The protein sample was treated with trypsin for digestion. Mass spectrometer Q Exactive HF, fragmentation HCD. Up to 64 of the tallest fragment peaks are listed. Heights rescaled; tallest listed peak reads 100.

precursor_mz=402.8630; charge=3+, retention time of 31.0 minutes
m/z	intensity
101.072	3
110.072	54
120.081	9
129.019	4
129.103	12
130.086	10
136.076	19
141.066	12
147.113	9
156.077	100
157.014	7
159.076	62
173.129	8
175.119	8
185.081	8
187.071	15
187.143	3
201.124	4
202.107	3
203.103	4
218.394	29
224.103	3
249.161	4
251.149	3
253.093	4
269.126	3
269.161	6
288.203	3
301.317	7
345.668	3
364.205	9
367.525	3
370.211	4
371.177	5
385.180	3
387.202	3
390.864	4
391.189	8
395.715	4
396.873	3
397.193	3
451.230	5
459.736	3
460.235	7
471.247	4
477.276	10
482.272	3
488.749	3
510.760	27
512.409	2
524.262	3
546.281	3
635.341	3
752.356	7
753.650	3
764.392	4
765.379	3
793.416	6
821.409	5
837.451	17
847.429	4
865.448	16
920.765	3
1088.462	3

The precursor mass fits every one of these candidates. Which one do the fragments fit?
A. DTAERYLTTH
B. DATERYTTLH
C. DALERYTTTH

B, namely DATERYTTLH.

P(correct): 99%
Explained peaks: imm. H at 110.07; imm. Y at 136.08; y1 at 156.08; a2 at 159.08; b2 at 187.07; int(TT) at 203.10; y2-H2O at 251.15; y2 at 269.16; y3 at 370.21; y6-NH3++ at 387.20; y6++ at 395.72; parent-NH3+++ at 397.19; y7-H2O++ at 451.23; y7++ at 460.24; y8++ at 510.76; y9++ at 546.28